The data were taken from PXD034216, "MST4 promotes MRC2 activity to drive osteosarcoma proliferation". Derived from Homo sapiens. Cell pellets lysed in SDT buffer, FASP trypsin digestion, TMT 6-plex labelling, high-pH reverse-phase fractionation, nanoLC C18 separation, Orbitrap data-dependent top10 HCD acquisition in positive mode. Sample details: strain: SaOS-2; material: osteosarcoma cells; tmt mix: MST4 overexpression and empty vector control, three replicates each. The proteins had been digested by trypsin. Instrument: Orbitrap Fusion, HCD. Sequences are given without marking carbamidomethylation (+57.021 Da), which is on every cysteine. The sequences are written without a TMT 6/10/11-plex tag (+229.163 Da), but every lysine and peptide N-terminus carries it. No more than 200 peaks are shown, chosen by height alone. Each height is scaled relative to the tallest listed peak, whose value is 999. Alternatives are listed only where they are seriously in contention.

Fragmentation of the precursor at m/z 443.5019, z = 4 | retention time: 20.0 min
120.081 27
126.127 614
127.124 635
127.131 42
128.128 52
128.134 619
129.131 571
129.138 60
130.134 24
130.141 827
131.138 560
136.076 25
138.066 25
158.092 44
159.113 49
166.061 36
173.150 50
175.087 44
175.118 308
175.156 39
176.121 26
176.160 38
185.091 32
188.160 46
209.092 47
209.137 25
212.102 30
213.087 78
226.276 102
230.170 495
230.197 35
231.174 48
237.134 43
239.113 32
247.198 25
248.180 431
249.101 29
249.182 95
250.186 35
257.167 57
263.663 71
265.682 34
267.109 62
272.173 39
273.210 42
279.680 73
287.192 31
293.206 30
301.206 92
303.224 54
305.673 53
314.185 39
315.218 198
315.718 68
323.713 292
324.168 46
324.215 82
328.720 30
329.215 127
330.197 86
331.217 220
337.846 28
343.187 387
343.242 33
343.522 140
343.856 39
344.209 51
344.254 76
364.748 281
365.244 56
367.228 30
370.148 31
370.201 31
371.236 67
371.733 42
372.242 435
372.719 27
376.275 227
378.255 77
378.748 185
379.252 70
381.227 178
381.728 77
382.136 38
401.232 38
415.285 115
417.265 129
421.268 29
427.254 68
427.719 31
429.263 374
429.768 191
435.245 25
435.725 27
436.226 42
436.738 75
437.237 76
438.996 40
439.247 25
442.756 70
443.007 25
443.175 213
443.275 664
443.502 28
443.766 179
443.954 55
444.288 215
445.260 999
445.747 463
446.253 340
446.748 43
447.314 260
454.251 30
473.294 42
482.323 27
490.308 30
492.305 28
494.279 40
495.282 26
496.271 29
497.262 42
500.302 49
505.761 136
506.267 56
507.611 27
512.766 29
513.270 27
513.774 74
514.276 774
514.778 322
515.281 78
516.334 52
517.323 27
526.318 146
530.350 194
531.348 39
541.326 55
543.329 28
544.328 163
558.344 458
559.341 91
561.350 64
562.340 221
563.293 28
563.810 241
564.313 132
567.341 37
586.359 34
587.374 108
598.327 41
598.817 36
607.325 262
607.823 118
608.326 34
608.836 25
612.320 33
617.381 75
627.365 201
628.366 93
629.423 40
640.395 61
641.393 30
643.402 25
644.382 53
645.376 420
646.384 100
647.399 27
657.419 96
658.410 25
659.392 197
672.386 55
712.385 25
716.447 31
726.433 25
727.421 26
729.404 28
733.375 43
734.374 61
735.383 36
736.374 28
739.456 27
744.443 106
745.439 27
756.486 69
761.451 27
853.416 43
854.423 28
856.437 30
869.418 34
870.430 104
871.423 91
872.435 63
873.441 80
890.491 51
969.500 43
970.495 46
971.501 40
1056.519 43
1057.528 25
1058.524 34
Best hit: TNLSVHEDKNR, probability 99%
Formula: C69[13C]8H129N21[15N]2O24 | Monoisotopic mass: 1769.9790 Da | Bonds covered: 9 of 10 | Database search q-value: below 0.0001 | Residues whose order the peaks leave open: K9-N10
Peak annotations: 126.127 (tag reporter), 127.124 (tag reporter), 127.131 (tag reporter), 128.128 (tag reporter), 128.134 (tag reporter), 129.131 (tag reporter), 129.138 (tag reporter), 130.134 (tag reporter), 130.141 (tag reporter), 131.138 (tag reporter), 158.092 (y1-NH3), 175.118 (y1), 176.121 (y1 M+1), 230.170 (whole tag), 231.174 (whole tag M+1), 237.134 (internal-VH), 239.113 (internal-HE-CO), 267.109 (internal-HE), 303.224 (a1), 323.713 (y3++), 324.168 (internal-SVH), 324.215 (y3++ M+1), 331.217 (b1), 343.187 (y6+++), 343.522 (y6+++ M+1), 343.856 (y6+++ M+2), 381.227 (y4++), 381.728 (y4++ M+1), 382.136 (internal-HED), 417.265 (a2), 427.254 (b2-H2O), 436.738 (y5-H2O++), 437.237 (y5-NH3++), 438.996 (p-H2O++++), 439.247 (p-NH3++++), 443.502 (p++++), 445.260 (b2), 445.747 (y5++), 473.294 (internal-DK), 497.262 (b7-NH3++), 505.761 (y6-NH3++), 506.267 (y6-NH3++ M+1), 514.276 (y6++), 514.778 (y6++ M+1), 515.281 (y6++ M+2), 530.350 (a3), 558.344 (b3), 563.293 (b8++), 563.810 (y7++), 564.313 (y7++ M+1), 598.327 (y8-H2O++), 598.817 (y8-NH3++), 607.325 (y8++), 607.823 (y8++ M+1), 608.326 (y8++ M+2), 617.381 (a4), 627.365 (b4-H2O), 628.366 (b4-H2O M+1), 645.376 (b4), 646.384 (b4 M+1), 716.447 (a5), 726.433 (b5-H2O), 727.421 (b5-NH3), 744.443 (b5), 761.451 (y4), 890.491 (y5)